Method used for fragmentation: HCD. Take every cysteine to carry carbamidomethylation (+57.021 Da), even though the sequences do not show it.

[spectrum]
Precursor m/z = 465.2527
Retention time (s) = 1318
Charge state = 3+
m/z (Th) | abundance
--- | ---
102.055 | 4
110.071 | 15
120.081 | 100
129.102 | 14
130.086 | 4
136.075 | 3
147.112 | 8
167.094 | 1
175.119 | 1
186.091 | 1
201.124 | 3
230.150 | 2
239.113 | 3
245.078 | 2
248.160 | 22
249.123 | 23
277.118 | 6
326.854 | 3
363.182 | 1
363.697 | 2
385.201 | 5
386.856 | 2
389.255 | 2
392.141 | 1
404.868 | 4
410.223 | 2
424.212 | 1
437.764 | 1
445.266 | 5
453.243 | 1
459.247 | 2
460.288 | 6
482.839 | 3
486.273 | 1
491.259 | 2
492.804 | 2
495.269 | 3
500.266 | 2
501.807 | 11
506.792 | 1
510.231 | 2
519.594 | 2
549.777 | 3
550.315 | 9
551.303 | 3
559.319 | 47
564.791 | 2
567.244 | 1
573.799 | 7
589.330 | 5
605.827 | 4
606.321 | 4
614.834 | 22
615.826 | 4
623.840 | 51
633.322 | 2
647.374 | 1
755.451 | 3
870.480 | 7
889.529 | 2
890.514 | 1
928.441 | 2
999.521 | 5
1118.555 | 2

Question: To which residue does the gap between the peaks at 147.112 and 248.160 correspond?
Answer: Between the peaks lies a gap of 101.048, matching threonine (T), for which the residue mass is 101.048.

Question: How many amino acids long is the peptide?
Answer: 11 residues long.

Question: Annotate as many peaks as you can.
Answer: 147.112: y1 | 248.160: y2 | 889.529: y7 | 445.266: y7++ | 501.807: y8++ | 559.319: y9++ | 623.840: y10++ | 277.118: b2 | 392.141: b3 | 573.799: b9++ | 129.102: y1-H2O | 130.086: y1-NH3 | 230.150: y2-H2O | 492.804: y8-H2O++ | 550.315: y9-H2O++ | 614.834: y10-H2O++ | 564.791: b9-H2O++ | 249.123: a2 | 459.247: prec-H2O+++ | 245.078: internal ED | 102.055: immonium E | 120.081: immonium F

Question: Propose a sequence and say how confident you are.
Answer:
* FEDLNKRKDTK [secure, 99%]